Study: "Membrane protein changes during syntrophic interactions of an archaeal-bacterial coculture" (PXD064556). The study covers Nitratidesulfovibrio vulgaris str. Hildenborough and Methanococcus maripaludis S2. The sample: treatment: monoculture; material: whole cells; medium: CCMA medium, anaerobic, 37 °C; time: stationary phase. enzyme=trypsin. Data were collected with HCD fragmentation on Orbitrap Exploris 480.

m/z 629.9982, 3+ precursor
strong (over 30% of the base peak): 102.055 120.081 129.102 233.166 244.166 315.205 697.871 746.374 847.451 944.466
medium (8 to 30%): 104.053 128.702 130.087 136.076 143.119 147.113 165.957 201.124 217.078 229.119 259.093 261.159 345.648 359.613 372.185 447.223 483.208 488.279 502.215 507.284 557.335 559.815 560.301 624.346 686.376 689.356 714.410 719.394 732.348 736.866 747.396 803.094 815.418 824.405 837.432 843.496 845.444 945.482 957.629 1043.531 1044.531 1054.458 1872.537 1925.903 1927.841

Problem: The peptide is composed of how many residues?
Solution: 17 residues long.

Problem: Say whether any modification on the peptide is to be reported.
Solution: None.

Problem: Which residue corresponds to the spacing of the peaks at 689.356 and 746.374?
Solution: Gap: 57.018 | Match: glycine (G) | Residue mass: 57.021

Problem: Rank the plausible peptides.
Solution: IFADLEGVVEEELEAPK
Confidence: very likely

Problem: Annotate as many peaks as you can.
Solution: 129.102 -> y1-H2O | 120.081 -> imm(F) | 944.466 -> y8 | 102.055 -> imm(E) | 233.166 -> a2 | 244.166 -> y2 | 746.374 -> b7 | 315.205 -> y3 | 261.159 -> b2 | 1044.531 -> y9 13C | 1043.531 -> y9 | 815.418 -> y7 | 557.335 -> y5 | 130.087 -> y1-NH3 | 689.356 -> b6 | 845.444 -> b8 | 686.376 -> y6 | 147.113 -> y1 | 447.223 -> b4 | 560.301 -> b5

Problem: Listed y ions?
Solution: y1, y2, y3, y5, y6, y7, y8 and y9.